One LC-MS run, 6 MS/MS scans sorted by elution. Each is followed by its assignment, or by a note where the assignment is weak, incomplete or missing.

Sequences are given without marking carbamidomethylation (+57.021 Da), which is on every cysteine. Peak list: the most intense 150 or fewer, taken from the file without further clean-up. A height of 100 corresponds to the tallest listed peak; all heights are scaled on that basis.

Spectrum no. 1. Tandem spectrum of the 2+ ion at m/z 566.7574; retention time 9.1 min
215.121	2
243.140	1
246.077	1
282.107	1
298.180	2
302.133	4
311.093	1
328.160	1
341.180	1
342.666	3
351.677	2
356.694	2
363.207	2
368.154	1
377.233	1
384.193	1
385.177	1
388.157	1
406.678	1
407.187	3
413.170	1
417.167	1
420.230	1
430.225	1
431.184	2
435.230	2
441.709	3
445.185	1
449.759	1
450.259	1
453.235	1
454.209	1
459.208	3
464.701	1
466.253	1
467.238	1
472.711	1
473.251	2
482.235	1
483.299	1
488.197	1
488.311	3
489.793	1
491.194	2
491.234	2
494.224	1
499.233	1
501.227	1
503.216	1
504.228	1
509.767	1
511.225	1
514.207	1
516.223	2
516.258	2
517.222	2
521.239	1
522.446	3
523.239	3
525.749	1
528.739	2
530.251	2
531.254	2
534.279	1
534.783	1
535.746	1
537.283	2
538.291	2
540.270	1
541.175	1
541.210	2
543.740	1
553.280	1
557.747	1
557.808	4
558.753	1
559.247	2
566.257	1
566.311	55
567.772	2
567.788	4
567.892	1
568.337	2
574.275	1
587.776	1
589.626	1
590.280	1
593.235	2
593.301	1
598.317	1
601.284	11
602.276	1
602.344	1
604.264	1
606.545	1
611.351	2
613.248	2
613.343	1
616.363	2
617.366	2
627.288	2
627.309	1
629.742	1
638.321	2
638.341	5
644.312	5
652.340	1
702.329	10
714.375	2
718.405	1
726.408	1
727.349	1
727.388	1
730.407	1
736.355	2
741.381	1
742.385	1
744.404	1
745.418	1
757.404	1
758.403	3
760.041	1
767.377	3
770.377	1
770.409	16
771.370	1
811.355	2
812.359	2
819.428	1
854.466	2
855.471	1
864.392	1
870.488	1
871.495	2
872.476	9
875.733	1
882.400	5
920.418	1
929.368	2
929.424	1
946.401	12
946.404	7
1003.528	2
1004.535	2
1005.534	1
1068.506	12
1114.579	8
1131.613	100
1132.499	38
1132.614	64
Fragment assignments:
  459.208 y3
  530.251 y4
  601.284 y5
  702.329 y6
  351.677 y6++
  946.404 y8
  523.239 y9++
  302.133 b3
  431.184 b4
  811.355 b8
  466.253 y4-CH4SO
  342.666 y6-H2O++
  767.377 y7-CH4SO
  407.187 y7-H2O++
  882.400 y8-CH4SO
  929.368 y8-NH3
  464.701 y8-H2O++
  413.170 b4-H2O
  514.207 b5-H2O
  557.747 precursor-H2O++
  1132.499 precursor
  812.359 b8 13C
Peptide matches:
#1 SVDETAAHM[Oxidation]R (prob. 85%)
Calculated mass: 1131.4979 Da; Explained intensity: 19%; From protein: Methylmalonyl-CoA mutase (Amuc_1984, B2UNS9); Specificity: one end was not made by the enzyme

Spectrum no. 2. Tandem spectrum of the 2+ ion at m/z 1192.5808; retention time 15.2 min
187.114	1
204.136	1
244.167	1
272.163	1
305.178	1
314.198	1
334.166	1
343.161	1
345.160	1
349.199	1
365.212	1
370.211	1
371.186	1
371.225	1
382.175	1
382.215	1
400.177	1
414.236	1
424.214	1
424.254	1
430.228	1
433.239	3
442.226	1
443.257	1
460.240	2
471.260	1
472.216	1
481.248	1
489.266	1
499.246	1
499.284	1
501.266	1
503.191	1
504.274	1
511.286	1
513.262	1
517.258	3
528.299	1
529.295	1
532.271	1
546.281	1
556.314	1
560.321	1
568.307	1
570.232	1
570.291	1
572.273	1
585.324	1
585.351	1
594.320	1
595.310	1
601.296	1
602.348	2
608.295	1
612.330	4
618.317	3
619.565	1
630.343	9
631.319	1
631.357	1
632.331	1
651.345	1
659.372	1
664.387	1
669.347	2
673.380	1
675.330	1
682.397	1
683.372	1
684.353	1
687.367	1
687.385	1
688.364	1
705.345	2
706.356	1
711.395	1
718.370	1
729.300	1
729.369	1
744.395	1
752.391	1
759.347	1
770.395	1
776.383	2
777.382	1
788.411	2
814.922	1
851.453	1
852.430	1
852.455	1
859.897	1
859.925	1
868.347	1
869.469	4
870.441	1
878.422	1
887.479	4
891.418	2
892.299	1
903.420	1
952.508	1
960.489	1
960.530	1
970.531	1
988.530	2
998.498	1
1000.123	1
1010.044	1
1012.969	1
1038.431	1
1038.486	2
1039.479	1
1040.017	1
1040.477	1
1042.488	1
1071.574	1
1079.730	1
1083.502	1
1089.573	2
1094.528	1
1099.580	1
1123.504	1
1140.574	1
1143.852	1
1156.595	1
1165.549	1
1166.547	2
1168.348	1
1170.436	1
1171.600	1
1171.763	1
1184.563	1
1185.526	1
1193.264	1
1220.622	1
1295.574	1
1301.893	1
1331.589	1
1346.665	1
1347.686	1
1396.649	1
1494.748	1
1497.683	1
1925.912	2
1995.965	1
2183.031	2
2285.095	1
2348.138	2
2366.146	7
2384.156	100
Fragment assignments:
  204.136 y2
  305.178 y3
  433.239 y4
  504.274 y5
  618.317 y6
  705.345 y7
  776.383 y8
  891.418 y9
  1038.486 y10
  1166.547 y11
  1295.574 y12
  1396.649 y13
  1497.683 y14
  1995.965 y20
  998.498 y20++
  2285.095 y23
  460.240 b5
  517.258 b6
  630.343 b7
  687.367 b8
  788.411 b9
  887.479 b10
  988.530 b11
  1089.573 b12
  1346.665 b14
  601.296 y6-NH3
  759.347 y8-NH3
  1040.017 y21-H2O++
  1083.502 y22-H2O++
  371.186 b4-H2O
  442.226 b5-H2O
  499.246 b6-H2O
  612.330 b7-H2O
  669.347 b8-H2O
  770.395 b9-H2O
  869.469 b10-H2O
  970.531 b11-H2O
  1071.574 b12-H2O
  489.266 a6
  602.348 a7
  659.372 a8
  960.530 a11
  2384.156 precursor
  371.225 internal IGTV
  777.382 y8 13C
Peptide matches:
#1 VTSTAGIGTVTTEQFDASNAQTGK (prob. 99%)
Calculated mass: 2383.1503 Da; Explained intensity: 78%; From protein: Outer membrane autotransporter barrel domain protein (Amuc_0687, B2UPY9); Specificity: one end was not made by the enzyme

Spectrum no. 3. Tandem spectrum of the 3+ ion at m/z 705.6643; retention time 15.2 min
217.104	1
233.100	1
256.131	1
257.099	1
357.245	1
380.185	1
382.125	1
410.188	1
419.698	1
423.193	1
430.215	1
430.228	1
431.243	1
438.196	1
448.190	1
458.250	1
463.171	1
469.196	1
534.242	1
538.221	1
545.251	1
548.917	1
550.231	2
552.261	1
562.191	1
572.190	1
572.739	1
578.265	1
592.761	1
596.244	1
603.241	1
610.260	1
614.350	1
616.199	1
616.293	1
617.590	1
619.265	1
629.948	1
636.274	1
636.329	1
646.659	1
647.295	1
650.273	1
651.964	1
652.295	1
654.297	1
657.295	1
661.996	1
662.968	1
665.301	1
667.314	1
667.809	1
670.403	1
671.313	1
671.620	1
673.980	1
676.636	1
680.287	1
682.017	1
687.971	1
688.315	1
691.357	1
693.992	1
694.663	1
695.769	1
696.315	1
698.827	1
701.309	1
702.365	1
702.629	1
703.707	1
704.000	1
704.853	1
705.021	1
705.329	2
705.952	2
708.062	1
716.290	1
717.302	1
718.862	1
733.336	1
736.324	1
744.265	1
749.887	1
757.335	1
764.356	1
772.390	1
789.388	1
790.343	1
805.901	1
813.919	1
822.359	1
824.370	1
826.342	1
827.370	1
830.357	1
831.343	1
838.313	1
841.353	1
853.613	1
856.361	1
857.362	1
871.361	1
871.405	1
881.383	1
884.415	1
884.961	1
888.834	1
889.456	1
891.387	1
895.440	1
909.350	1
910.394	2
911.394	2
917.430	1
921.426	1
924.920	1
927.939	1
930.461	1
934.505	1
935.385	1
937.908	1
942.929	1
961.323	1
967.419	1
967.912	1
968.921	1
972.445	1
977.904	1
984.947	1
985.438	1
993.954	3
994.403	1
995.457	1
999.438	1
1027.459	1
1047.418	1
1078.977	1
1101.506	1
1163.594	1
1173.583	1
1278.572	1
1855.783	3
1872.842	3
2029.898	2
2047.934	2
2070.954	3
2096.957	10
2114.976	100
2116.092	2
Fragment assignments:
  357.245 y3
  1872.842 y16
  993.954 y17++
  662.968 y17+++
  789.388 b7
  1163.594 b10
  1855.783 b16
  984.947 b17++
  935.385 y8-NH3
  871.405 y15-NH3++
  927.939 y16-H2O++
  650.273 b11-NH3++
  871.361 b15-NH3++
  2114.976 precursor
Peptide matches:
#1 KNNTMTVQFVDEQGQPIK and a calcium ion in place of two protons (+37.947 Da), position not fixed by the fragments (prob. 40%)

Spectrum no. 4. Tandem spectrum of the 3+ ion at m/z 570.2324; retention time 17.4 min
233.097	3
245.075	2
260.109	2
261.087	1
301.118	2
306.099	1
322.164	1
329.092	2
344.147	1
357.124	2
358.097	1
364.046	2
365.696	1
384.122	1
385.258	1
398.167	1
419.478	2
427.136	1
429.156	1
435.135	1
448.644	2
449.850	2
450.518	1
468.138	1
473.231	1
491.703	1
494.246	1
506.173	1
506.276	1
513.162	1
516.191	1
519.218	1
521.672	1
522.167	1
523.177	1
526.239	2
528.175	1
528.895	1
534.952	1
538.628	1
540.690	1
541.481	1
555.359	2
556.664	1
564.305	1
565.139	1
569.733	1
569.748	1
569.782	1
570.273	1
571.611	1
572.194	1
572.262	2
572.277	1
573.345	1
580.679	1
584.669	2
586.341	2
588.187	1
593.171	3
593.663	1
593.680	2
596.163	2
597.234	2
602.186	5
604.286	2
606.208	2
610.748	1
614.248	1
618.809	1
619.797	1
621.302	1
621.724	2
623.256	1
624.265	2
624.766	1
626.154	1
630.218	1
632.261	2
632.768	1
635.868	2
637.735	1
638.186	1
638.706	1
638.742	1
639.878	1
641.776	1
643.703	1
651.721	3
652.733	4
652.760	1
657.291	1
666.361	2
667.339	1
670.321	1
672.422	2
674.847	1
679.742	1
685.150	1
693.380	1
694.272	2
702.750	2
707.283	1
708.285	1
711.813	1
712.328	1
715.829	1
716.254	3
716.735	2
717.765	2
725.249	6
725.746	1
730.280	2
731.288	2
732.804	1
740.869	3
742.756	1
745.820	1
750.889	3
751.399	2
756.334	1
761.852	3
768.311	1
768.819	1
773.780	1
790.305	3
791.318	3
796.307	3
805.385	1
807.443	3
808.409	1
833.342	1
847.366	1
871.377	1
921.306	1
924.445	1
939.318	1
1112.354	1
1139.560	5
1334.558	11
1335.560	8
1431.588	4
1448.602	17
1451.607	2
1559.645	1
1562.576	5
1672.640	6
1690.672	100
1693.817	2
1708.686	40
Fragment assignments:
  666.361 y5
  924.445 y7
  632.261 y10++
  1334.558 y11
  1448.602 y12
  261.087 b2
  1562.576 b13
  623.256 y10-H2O++
  1431.588 y12-NH3
  357.124 b3-H2O
  233.097 a2
  1708.686 precursor
  632.768 y10++ 13C
  1335.560 y11 13C
Peptide matches:
#1 EMNAATEEECVFLK + a calcium ion in place of two protons (+37.947 Da) (site open) (prob. 30%)

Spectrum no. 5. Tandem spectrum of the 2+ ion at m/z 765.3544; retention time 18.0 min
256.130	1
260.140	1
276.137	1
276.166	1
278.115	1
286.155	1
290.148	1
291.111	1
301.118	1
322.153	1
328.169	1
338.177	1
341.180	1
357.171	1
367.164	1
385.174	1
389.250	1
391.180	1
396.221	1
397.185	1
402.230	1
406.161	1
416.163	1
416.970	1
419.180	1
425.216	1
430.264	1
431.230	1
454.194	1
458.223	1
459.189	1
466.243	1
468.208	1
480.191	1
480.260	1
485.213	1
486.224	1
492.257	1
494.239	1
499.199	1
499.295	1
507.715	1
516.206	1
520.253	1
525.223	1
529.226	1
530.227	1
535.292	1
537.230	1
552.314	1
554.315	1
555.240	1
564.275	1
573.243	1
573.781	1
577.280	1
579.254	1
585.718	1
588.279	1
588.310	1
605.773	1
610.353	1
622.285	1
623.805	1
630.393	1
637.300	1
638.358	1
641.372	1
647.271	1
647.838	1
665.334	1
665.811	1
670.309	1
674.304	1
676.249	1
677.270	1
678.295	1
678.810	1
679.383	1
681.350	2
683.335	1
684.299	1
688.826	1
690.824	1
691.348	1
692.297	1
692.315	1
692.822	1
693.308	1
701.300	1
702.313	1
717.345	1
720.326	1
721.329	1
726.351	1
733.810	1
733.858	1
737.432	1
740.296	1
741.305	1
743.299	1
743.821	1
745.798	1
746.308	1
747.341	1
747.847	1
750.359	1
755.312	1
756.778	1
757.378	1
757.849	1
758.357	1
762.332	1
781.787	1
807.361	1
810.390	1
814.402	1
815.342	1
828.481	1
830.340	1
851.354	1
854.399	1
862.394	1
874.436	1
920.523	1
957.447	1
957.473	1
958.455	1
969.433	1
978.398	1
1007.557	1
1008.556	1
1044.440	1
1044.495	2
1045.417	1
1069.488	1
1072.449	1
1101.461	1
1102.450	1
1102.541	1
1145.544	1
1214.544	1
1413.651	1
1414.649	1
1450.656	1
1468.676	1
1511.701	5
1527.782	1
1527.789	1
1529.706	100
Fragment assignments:
  276.166 y2
  389.250 y3
  552.314 y4
  681.350 y5
  810.390 y6
  957.473 y7
  1044.495 y8
  1145.544 y9
  623.805 y10++
  385.174 b4
  486.224 b5
  573.243 b6
  720.326 b7
  978.398 b9
  535.292 y4-NH3
  397.185 y6-NH3++
  564.275 y9-H2O++
  367.164 b4-H2O
  468.208 b5-H2O
  555.240 b6-H2O
  702.313 b7-H2O
  256.130 a3
  458.223 a5
  1529.706 precursor
  721.329 b7 13C
Peptide matches:
#1 PGETTSFEEYLTR (prob. 90%)
Calculated mass: 1528.7046 Da; Explained intensity: 73%; From protein: Chaperone protein HtpG (htpG, B2UP42); Specificity: one end was not made by the enzyme

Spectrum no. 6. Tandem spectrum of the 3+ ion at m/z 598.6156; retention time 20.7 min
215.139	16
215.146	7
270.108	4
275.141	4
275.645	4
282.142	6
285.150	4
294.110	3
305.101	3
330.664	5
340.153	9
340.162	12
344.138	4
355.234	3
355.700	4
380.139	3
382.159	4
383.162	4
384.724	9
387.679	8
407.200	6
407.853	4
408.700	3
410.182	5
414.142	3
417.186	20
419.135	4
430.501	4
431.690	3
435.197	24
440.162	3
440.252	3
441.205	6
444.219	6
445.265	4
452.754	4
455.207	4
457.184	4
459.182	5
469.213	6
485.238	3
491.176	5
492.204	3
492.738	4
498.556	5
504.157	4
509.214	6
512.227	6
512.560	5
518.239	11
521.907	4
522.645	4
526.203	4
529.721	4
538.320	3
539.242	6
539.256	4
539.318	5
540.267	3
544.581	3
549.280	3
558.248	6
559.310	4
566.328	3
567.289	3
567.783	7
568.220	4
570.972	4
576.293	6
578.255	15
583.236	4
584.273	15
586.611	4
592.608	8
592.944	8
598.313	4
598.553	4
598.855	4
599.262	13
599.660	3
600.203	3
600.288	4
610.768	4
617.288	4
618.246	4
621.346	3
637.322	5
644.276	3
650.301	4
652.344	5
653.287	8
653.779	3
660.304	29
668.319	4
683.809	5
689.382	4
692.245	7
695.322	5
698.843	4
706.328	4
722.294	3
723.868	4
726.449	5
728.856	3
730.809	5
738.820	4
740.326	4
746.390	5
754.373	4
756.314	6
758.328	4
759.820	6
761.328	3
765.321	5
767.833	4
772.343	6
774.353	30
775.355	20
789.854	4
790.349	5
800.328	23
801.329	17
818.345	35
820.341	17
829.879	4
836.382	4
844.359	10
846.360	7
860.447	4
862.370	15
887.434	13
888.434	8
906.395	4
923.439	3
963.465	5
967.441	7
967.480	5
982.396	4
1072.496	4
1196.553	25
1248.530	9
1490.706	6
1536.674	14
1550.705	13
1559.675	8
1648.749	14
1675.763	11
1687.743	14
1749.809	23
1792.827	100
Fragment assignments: none
Peptide matches: none found

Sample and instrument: The sample analysed here came from Akkermansia muciniphila ATCC BAA-835. The sample: strain: ATCC BAA-835; treatment: monoculture; medium: BHI base medium; material: cell pellet; time: 24 h. Protein digestion was performed with trypsin. Analysis was carried out on timsTOF Pro.